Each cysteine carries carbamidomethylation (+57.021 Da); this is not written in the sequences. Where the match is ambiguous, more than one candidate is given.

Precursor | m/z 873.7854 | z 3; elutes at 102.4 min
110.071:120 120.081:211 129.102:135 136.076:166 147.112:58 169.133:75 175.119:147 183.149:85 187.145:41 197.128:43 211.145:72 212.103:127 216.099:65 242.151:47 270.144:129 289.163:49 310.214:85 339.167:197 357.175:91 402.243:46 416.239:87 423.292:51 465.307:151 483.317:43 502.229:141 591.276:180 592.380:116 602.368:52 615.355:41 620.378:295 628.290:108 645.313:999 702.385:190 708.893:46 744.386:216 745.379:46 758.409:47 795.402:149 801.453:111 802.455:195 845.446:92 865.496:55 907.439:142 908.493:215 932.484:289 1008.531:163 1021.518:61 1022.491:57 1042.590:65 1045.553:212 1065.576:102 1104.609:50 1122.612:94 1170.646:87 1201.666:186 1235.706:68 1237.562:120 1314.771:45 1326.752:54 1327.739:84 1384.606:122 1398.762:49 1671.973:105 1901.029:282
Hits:
* GLRPDQQLITLFSENYVPVNCR (high, 90%)
Error: +2.6 ppm
Bond coverage: 9 of 21
Neutral mass: 2618.334 Da
Residues whose order the peaks leave open: G1-Q7, I9-T10, S13-N15, P18-C21
Matched peaks:
175.119,y1
645.313,y5
744.386,y6
907.439,y7
1237.562,y10
1384.606,y11
795.402,b7
908.493,b8
1122.612,b10
1235.706,b11
628.290,y5-NH3
1104.609,b10-H2O
120.081,imm. F
136.076,imm. Y

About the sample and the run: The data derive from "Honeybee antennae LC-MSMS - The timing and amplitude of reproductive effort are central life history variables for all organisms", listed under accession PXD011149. Species: Apis mellifera. The study asks why honey bees selected for royal jelly production raise far more queens, focusing on sensory differences in nurse bees. Antennal proteomes of nurse bees from unselected Italian bees and royal jelly bees (3 colonies each) were compared by label-free quantification. Nurse bee antennae homogenized in liquid nitrogen, urea/thiourea/CHAPS lysis, trypsin digestion, high pH reversed-phase fractionation into 7 fractions; nano-LC-MS/MS on Q Exactive HF with EASY-nLC 1200; label-free quantification in PEAKS. The proteins were cleaved with trypsin.